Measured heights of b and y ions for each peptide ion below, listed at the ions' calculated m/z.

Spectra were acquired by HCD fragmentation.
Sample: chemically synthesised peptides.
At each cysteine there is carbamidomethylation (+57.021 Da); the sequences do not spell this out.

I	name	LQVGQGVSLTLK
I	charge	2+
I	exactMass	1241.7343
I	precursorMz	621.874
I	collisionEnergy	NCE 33
147.113 : 94 y1+
242.150 : 1000 b2+
260.197 : 61 y2+
341.218 : 88 b3+
361.245 : 151 y3+
398.240 : 33 b4+
474.329 : 70 y4+
561.361 : 254 y5+
660.429 : 63 y6+
682.388 : 10 b7+
717.451 : 344 y7+
845.509 : 83 y8+
902.531 : 752 y9+
1001.599 : 886 y10+
1129.658 : 11 y11+
$$$$

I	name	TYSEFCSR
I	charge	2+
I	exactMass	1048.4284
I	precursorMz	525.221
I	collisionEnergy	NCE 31
175.119 : 153 y1+
262.151 : 32 y2+
265.118 : 118 b2+
285.129 : 16 y4++
352.150 : 25 b3+
422.182 : 52 y3+
569.250 : 199 y4+
698.293 : 134 y5+
785.325 : 1000 y6+
948.388 : 56 y7+
$$$$

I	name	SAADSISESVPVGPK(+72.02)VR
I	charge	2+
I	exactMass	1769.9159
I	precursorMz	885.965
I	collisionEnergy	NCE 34
159.076 : 103 b2+
175.119 : 366 y1+
230.114 : 80 b3+
345.140 : 88 b4+
432.173 : 56 b5+
545.257 : 59 b6+
628.378 : 107 y5+
761.331 : 44 b8+
824.499 : 1000 y7+
923.567 : 138 y8+
1010.599 : 163 y9+
1139.642 : 132 y10+
1226.674 : 411 y11+
$$$$

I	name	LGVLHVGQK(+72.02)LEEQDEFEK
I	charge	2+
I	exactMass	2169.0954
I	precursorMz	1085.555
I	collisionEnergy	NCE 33
147.113 : 305 y1+
171.113 : 96 b2+
270.181 : 366 b3+
276.155 : 271 y2+
383.265 : 45 b4+
423.224 : 424 y3+
520.324 : 1000 b5+
552.266 : 380 y4+
619.393 : 797 b6+
623.861 : 49 b11++
667.293 : 289 y5+
676.414 : 108 b7+
795.352 : 197 y6+
804.473 : 184 b8+
809.925 : 73 b14++
894.426 : 303 y14++
924.395 : 251 y7+
950.968 : 62 y15++
1004.589 : 368 b9+
1053.437 : 198 y8+
1117.673 : 276 b10+
1166.521 : 219 y9+
1246.715 : 265 b11+
1366.637 : 253 y10+
1375.758 : 181 b12+
1494.696 : 56 y11+
1503.817 : 104 b13+
1551.717 : 843 y12+
1618.844 : 115 b14+
1650.786 : 402 y13+
1747.886 : 100 b15+
1787.845 : 125 y14+
$$$$

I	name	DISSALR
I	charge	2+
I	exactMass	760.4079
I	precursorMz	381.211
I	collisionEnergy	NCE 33
175.119 : 229 y1+
229.118 : 57 b2+
288.203 : 34 y2+
316.150 : 4 b3+
359.240 : 62 y3+
446.272 : 138 y4+
533.304 : 1000 y5+
$$$$

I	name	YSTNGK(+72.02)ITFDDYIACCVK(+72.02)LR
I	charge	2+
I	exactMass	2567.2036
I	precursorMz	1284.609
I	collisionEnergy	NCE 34
175.119 : 1000 y1+
251.103 : 199 b2+
288.203 : 356 y2+
488.319 : 409 y3+
523.215 : 307 b5+
1369.660 : 750 y10+
1484.687 : 485 y11+
$$$$

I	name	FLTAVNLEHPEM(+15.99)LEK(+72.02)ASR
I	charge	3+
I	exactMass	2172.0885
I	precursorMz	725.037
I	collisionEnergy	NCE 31
175.119 : 66 y1+
261.160 : 555 b2+
333.188 : 15 y3+
362.207 : 207 b3+
388.219 : 33 y6++
433.245 : 57 b4+
513.274 : 29 b9++
533.304 : 217 y4+
574.784 : 145 y9++
643.314 : 185 y10++
662.347 : 260 y5+
707.835 : 28 y11++
764.377 : 190 y12++
775.431 : 34 y6+
821.399 : 570 y13++
870.933 : 179 y14++
906.451 : 313 y15++
922.466 : 58 y7+
956.975 : 1000 y16++
1013.517 : 182 y17++
1051.509 : 8 y8+
1122.594 : 5 b10+
1148.562 : 592 y9+
1285.620 : 241 y10+
1398.672 : 14 b12+
1414.663 : 127 y11+
1527.747 : 23 y12+
$$$$

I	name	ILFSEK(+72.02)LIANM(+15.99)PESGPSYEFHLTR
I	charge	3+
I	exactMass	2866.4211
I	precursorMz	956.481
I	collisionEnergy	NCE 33
175.119 : 724 y1+
227.175 : 793 b2+
276.167 : 293 y2+
337.193 : 54 y5++
374.244 : 94 b3+
389.251 : 190 y3+
452.263 : 86 b7++
461.276 : 113 b4+
526.310 : 304 y4+
575.288 : 127 y9++
603.799 : 69 y10++
647.315 : 120 y11++
673.378 : 312 y5+
760.362 : 385 y13++
790.435 : 234 b6+
802.421 : 206 y6+
833.880 : 56 y14++
903.519 : 99 b7+
908.464 : 72 b16++
926.420 : 95 y16++
965.484 : 211 y7+
1039.504 : 101 y18++
1052.516 : 105 y8+
1149.569 : 508 y9+
1206.590 : 490 y10+
1293.622 : 624 y11+
1519.718 : 1000 y13+
1851.833 : 84 y16+
$$$$

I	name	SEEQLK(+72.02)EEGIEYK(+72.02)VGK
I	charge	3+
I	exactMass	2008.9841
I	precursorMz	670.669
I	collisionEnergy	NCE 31
147.113 : 405 y1+
204.134 : 800 y2+
217.082 : 543 b2+
303.203 : 674 y3+
333.695 : 81 y5++
346.124 : 298 b3+
394.195 : 21 b6++
474.183 : 355 b4+
483.269 : 63 y8++
503.319 : 303 y4+
523.238 : 73 b8++
547.790 : 26 y9++
587.267 : 685 b5+
612.311 : 24 y10++
666.382 : 786 y5+
672.812 : 43 b11++
712.369 : 11 y11++
754.344 : 8 b12++
787.383 : 121 b6+
795.425 : 1000 y6+
854.402 : 27 b13++
908.509 : 222 y7+
916.426 : 155 b7+
965.530 : 488 y8+
1045.468 : 63 b8+
1094.573 : 165 y9+
1102.490 : 114 b9+
1215.574 : 6 b10+
1223.615 : 171 y10+
1344.617 : 10 b11+
1507.680 : 9 b12+
$$$$

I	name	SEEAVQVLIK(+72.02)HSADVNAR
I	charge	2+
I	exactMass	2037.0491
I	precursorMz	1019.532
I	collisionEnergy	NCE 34
175.119 : 313 y1+
217.082 : 416 b2+
346.124 : 441 b3+
360.199 : 121 y3+
417.162 : 597 b4+
459.267 : 559 y4+
516.230 : 376 b5+
535.273 : 78 y9++
574.294 : 71 y5+
644.289 : 184 b6+
645.331 : 82 y6+
648.357 : 65 y11++
732.363 : 432 y7+
743.357 : 110 b7+
811.455 : 71 y14++
856.441 : 83 b8+
869.422 : 974 y8+
911.495 : 70 y16++
1069.538 : 889 y9+
1182.623 : 646 y10+
1295.707 : 1000 y11+
1394.775 : 525 y12+
1522.834 : 565 y13+
1621.902 : 109 y14+
$$$$